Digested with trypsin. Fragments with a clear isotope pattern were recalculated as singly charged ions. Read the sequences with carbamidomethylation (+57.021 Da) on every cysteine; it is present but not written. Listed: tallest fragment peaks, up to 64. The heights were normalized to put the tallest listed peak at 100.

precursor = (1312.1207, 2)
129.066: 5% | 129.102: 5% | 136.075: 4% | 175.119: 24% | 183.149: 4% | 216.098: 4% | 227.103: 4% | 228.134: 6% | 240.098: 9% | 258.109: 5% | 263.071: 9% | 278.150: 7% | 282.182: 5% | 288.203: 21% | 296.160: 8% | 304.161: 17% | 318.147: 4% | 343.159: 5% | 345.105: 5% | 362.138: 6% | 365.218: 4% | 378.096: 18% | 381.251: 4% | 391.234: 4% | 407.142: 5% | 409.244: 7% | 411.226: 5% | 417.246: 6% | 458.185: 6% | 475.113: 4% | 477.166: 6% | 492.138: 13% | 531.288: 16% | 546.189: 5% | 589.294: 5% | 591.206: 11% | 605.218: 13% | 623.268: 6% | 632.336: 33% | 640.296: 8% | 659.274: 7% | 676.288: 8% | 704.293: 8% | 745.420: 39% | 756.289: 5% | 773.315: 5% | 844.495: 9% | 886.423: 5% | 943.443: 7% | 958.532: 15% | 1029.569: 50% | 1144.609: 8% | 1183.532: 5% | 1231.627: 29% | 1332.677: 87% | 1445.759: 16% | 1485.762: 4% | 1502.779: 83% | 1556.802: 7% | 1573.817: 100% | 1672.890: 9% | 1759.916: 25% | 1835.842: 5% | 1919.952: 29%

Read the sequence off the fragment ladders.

The precursor at m/z 1312.1207 with charge 2+ has a neutral mass of 2622.227 Da.

Reading the y ions from the C-terminus, with water plus a proton (19.018) as the start:
y1 175.119: +156.101 = R
y2 288.203: +113.084 = L/I
y3 417.246: +129.043 = E
y4 531.288: +114.042 = N
y5 632.336: +101.048 = T
y6 745.420: +113.084 = L/I
y7 844.495: +99.075 = V
y8 958.532: +114.037 = N
y9 1029.569: +71.037 = A
y11 1231.627: +202.058 = possibly A + M, or D + S
y12 1332.677: +101.050 = T
y13 1445.759: +113.082 = L/I
y14 1502.779: +57.020 = G
y15 1573.817: +71.038 = A
y16 1672.890: +99.073 = V
y17 1759.916: +87.026 = S
y18 1919.952: +160.036 = C(+57.02)
Last y -> MH+ (whole peptide): 703.28 = a gap of unknown composition

The b series is read from the N-terminus and starts from a proton (1.007):
b2 228.134: +227.127 = possibly A + R, or L/I + N, or Q + V
b3 343.159: +115.025 = D
b4 458.185: +115.026 = D
b5 605.218: +147.033 = M(+15.99)
b6 704.293: +99.075 = V

What the steps support is [227.127 Da]DDM(+15.99)VCSVAGLT[202.058 Da]ANVLTNELR; they leave the rest open. Each L may be isoleucine.

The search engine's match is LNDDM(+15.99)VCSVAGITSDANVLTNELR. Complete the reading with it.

227.127: LN, 227.127 by calculation
202.058: SD, 202.059 by calculation
Calculated mass 2622.227 Da; observed 2622.227 Da.

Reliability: almost certain, 99%
Peak identities: 129.07: internal AG | 175.12: y1 | 216.10: internal TN | 228.13: b2 | 263.07: internal DM(+15.99) | 288.20: y2 | 343.16: b3 | 345.11: internal NDD | 362.14: internal DM(+15.99)V | 378.10: internal DDM(+15.99) | 407.14: internal M(+15.99)VC | 417.25: y3 | 458.19: b4 | 477.17: internal DDM(+15.99)V | 492.14: internal NDDM(+15.99) | 531.29: y4 | 605.22: b5 | 632.34: y5 | 640.30: b6-CH4SO | 704.29: b6 | 745.42: y6 | 844.50: y7 | 958.53: y8 | 1029.57: y9 | 1231.63: y11 | 1332.68: y12 | 1445.76: y13 | 1485.76: y14-NH3 | 1502.78: y14 | 1556.80: y15-NH3 | 1573.82: y15 | 1672.89: y16 | 1759.92: y17 | 1919.95: y18